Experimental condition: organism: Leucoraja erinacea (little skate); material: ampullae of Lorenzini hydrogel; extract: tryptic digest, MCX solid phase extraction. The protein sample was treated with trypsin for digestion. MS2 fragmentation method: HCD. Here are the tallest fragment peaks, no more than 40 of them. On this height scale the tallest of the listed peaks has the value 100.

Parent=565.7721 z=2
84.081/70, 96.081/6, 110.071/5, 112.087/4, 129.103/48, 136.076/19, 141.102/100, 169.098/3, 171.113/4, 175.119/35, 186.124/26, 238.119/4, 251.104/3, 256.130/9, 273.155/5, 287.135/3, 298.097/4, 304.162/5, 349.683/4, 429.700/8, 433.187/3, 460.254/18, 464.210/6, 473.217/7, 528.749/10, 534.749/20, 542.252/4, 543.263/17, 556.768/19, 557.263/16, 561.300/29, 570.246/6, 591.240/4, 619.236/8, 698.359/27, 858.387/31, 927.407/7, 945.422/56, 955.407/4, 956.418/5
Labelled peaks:
y1 +R: 175.119
y4 +AVD: 460.254
y5 +T: 561.300
y6 +H: 698.359
y6++: 349.683
y7 +C[Carbamidomethyl]: 858.387
y7++: 429.700
y8 +S: 945.422
y8++: 473.217
b1 +[Carbamidomethyl]-K: 186.124
b2 +S: 273.155
b3 +C[Carbamidomethyl]: 433.187
b4 +H: 570.246
b8: 956.418
y8-H2O: 927.407
y8-H2O++: 464.210
b2-NH3: 256.130
a4: 542.252
precursor-H2O++: 556.768
precursor-NH3++: 557.263
internal AV: 171.113
internal C[Carbamidomethyl]H: 298.097
immonium K-NH3: 84.081
immonium H: 110.071
immonium R-NH3: 112.087
First choice: [Carbamidomethyl]-KSC[Carbamidomethyl]HTAVDR
Probability: 90%
Mods: carbamidomethylation on the N-terminus and carbamidomethylation on C3 | Elemental formula: C44H75N17O16S | Calculated mass: 1129.5298 Da | Precursor error: -0.2 ppm | Intensity explained: 61% | Cleavages seen: 6 of 8 | Residues the ladder does not order: A6-D8